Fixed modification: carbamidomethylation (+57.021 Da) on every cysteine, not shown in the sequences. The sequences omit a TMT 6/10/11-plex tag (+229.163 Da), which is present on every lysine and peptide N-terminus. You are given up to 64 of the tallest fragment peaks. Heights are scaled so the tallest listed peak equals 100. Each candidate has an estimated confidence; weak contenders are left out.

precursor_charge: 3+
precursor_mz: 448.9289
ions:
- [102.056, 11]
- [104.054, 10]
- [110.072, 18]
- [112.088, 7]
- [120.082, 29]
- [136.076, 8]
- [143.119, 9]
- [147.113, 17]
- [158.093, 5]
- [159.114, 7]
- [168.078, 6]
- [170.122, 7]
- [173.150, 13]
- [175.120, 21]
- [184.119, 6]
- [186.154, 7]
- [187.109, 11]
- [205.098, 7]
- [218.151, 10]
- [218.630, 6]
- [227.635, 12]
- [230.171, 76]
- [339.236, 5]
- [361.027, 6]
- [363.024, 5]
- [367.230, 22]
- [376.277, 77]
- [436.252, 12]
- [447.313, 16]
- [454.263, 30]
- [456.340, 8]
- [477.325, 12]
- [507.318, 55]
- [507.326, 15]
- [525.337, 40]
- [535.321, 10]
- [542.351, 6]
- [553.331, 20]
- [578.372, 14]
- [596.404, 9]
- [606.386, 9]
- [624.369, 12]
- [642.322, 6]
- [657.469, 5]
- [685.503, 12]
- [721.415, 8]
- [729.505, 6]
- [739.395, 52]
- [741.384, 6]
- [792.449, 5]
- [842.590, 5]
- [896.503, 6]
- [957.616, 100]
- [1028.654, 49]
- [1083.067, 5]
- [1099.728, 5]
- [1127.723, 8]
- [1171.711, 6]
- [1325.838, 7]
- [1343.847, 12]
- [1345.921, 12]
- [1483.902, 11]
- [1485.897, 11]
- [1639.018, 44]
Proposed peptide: HSVADVMK
Probability correct: 0.99
Modified residues: only the fixed ones
Elemental formula: C53[13C]8H103N13[15N]2O16S
Share of listed intensity explained: 46%
Species: Cupriavidus necator
Interpreted peaks: 376.277 -> y1+; 507.318 -> y2+; 606.386 -> y3+; 721.415 -> y4+; 792.449 -> y5+; 367.230 -> b1+; 184.119 -> b1++; 454.263 -> b2+; 227.635 -> b2++; 553.331 -> b3+; 624.369 -> b4+; 739.395 -> b5+; 436.252 -> b2-H2O+; 218.630 -> b2-H2O++; 535.321 -> b3-H2O+; 339.236 -> a1+; 525.337 -> a3+; 104.054 -> imm(M); 110.072 -> imm(H); 230.171 -> cleaved tag

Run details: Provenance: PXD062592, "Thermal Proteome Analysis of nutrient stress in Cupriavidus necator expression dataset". Sample origin: Cupriavidus necator H16. Conditions of this sample: strain: H16; material: cells. Enzyme used for proteolysis: trypsin. Mass spectrometer: Q Exactive. Multiply charged fragments may be listed at their singly charged m/z, since the data were charge-deconvoluted.